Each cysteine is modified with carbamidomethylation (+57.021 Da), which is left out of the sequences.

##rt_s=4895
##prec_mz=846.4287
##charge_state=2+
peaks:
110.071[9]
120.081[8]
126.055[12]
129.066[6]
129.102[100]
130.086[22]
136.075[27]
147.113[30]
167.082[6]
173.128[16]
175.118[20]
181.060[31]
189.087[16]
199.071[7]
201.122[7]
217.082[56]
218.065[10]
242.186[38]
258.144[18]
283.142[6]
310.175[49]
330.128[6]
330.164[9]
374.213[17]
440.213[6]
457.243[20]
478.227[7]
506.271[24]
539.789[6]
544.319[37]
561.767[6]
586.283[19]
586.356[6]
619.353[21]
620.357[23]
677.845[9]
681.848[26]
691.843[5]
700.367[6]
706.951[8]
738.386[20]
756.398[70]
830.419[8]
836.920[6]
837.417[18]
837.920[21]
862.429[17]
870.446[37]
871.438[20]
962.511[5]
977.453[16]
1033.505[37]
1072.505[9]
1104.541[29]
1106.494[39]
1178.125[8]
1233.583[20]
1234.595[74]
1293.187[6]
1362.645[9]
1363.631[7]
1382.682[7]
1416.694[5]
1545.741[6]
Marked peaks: y1+ +K = 147.113 | y2+ +Y = 310.175 | y3+ +F = 457.243 | y4+ +E = 586.283 | y6+ +YL = 862.429 | y7+ +D = 977.453 | y8+ +E = 1106.494 | y9+ +K = 1234.595 | y10++ +K = 681.848 | y11++ +L = 738.386 | b2+ +SE = 217.082 | b3+ +L = 330.164 | b5+ +KK = 586.356 | b7+ +ED = 830.419 | b11+ = 1382.682 | b11++ = 691.843 | b12+ +Y = 1545.741 | y1-H2O+ = 129.102 | y1-NH3+ = 130.086 | y3-NH3+ = 440.213 | b2-H2O+ = 199.071 | a2+ = 189.087 | prec-H2O++ = 837.417 | prec-NH3++ = 837.920 | internal LK = 242.186 | internal KE = 258.144 | immonium F = 120.081 | immonium Y = 136.075
Best candidate: SELKKEDYLEFYK, 99%
Theoretical neutral mass: 1690.8454 Da
Precursor mass error: -1.5 ppm
Matched intensity: 55%
Stretches of unproven order: S1-E2, Y8-L9

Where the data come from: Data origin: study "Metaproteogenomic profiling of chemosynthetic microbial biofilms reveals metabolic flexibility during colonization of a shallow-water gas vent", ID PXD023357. Experimental condition: organism: microbial mat metagenome (Epsilon- and Gammaproteobacteria); material: filamentous microbial biofilm; setting: shallow-water marine gas vent, about 3 m depth; extract: total protein, Laemmli buffer and urea, in-gel trypsin digest; method: label-free nanoLC-MS/MS, C18, Q Exactive HF, data-dependent acquisition. For digestion, trypsin was used.